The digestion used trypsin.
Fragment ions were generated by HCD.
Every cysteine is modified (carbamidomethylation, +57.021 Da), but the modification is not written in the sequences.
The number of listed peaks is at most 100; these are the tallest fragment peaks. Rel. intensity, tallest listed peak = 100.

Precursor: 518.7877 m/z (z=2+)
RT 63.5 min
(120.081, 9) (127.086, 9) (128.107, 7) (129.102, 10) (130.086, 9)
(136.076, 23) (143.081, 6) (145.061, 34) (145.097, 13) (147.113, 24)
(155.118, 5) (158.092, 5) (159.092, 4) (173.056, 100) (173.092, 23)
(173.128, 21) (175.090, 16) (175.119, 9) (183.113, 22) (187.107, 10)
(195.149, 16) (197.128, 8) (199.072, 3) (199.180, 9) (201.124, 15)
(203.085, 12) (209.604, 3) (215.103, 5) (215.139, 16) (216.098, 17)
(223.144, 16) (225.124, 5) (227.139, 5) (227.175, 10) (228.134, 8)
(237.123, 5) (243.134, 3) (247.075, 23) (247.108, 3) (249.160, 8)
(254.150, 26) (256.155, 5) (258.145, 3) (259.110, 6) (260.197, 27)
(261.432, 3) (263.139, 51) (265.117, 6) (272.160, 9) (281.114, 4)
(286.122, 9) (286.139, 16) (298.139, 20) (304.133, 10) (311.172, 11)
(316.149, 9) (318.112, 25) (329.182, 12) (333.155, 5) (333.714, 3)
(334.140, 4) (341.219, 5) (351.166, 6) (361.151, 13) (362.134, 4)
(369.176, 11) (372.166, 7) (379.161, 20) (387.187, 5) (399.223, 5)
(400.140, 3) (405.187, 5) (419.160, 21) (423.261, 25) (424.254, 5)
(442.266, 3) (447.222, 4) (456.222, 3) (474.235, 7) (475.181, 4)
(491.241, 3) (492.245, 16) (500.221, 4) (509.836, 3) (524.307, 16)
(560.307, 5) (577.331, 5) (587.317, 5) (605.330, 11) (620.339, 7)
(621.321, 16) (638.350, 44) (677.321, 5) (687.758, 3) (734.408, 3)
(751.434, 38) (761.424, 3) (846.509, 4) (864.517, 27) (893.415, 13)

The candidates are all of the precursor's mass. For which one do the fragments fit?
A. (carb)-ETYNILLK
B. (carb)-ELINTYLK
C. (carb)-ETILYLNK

B - (carb)-ELINTYLK. Match counts for b and y ions: 4 for A, 10 for B and 4 for C.

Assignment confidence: 99%
Annotation: 173.056 is b1, 638.350 is y5, 751.434 is y6, 145.061 is a1, 864.517 is y7, 260.197 is y2, 423.261 is y3, 147.113 is y1, 136.076 is immonium Y, 379.161 is int NTY, 524.307 is y4, 492.245 is int INTY, 286.139 is b2, 621.321 is y5-NH3, 361.151 is int NTY-H2O, 329.182 is int INT, 311.172 is int INT-H2O, 129.102 is y1-H2O, 130.086 is y1-NH3, 620.339 is y5-H2O, 424.254 is y7-NH3++, 341.219 is int LIN, 399.223 is b3, 846.509 is y7-H2O, 734.408 is y6-NH3, 442.266 is int LINT, 258.145 is a2